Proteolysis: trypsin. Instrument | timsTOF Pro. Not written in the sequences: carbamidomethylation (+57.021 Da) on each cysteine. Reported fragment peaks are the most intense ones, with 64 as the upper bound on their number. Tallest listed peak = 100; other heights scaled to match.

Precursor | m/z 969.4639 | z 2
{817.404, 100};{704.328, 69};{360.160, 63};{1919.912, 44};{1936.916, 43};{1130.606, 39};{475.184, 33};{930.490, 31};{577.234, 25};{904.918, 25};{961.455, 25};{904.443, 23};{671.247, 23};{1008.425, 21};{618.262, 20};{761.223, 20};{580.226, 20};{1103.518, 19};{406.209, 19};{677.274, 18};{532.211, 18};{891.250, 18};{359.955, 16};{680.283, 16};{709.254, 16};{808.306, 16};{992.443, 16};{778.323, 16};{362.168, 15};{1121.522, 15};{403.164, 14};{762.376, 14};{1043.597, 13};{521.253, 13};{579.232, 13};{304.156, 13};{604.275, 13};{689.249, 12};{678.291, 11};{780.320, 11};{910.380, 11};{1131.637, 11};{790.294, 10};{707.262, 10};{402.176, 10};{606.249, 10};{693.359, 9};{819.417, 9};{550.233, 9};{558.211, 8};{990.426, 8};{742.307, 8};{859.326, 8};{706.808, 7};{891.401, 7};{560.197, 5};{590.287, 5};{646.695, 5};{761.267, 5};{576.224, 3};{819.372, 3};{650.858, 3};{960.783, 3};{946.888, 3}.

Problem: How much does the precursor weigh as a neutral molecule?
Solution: Taking the proton mass 1.00728 off the m/z and then multiplying by 2 gives 1936.913 Da.

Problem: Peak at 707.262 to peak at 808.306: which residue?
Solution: Gap of 101.044 observed, consistent with residue mass 101.048 for threonine (T).

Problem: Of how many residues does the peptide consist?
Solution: The peptide has 17 residues.

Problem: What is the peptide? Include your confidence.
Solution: {"MVEMSETSLILNNATER": "99%"}

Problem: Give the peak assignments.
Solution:
- y2, 304.156
- b3, 360.160
- y5, 590.287
- b6-18, 689.249
- y6, 704.328
- b6, 707.262
- a7, 780.320
- b7-18, 790.294
- b7, 808.306
- y7, 817.404
- y8, 930.490
- b9-18, 990.426
- b9, 1008.425
- y9, 1043.597
- b10-18, 1103.518
- b10, 1121.522
- y10, 1130.606

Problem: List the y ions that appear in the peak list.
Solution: y2, y5, y6, y7, y8, y9 and y10.

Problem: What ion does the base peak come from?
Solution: Ion: y7. m/z: 817.404. Corresponds to the last 7 residues (LNNATER), charge 1+.

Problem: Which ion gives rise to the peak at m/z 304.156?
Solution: The peak at m/z 304.156 is the ion y2, which here means the last 2 residues (ER), charge 1+.